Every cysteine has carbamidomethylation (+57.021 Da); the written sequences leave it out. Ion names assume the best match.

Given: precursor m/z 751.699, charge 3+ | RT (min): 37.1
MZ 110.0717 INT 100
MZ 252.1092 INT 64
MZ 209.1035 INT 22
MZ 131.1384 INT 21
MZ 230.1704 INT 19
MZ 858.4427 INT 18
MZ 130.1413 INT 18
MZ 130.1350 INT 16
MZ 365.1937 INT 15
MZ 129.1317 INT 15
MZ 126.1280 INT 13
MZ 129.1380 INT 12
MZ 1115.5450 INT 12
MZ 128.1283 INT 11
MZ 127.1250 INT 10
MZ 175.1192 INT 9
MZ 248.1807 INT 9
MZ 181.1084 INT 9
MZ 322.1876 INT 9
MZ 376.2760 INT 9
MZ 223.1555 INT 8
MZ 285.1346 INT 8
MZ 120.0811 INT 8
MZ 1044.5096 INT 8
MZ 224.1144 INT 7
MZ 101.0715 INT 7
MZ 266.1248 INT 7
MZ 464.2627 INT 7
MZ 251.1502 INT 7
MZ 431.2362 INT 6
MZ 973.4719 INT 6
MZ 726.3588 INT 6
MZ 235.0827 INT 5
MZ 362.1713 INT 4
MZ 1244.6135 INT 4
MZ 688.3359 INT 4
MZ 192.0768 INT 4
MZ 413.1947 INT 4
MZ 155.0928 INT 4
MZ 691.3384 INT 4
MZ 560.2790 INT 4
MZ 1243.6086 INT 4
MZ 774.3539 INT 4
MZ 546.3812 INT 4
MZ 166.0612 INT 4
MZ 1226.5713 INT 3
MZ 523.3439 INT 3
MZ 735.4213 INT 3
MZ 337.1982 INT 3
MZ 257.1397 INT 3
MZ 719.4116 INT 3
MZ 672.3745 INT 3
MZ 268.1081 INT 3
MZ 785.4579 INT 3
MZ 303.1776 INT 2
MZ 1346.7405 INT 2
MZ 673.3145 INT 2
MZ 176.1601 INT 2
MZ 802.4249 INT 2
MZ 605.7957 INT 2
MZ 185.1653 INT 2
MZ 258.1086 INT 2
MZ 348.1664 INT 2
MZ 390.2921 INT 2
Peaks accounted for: H immonium (110.0717) | b2 (252.1092) | y7 (858.4427) | b3 (365.1937) | y10 (1115.5450) | y1 (175.1192) | int. HI-CO (223.1555) | int. FH (285.1346) | F immonium (120.0811) | y9 (1044.5096) | a2 (224.1144) | Q immonium (101.0715) | int. HQ (266.1248) | b4 (464.2627) | int. HI (251.1502) | y3 (431.2362) | y8 (973.4719) | b6 (726.3588) | int. VFD (362.1713) | y11 13C (1244.6135) | y5 (688.3359) | int. FHQ (413.1947) | y4 (560.2790) | y11 (1243.6086) | y11-NH3 (1226.5713) | a3 (337.1982) | int. FH-CO (257.1397) | y2 (303.1776) | int. QE (258.1086)
Putative peptide: [+43.0058]-AHIVFDFHQAADGIQEQQR
How sure: 0.99
Chemical formula: C98H145N31O31
Calculated monoisotopic mass: 2252.0723 Da
Cleavages seen: 14 of 18
Protein's organism: Homo sapiens
Precursor neutral mass: 2252.075 Da
Residues whose order the peaks leave open: A1-H2, F5-D6, F7-H8, G13-I14

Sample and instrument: The sample was obtained from Homo sapiens. Enzyme: trypsin. Tandem mass spectra were obtained by HCD.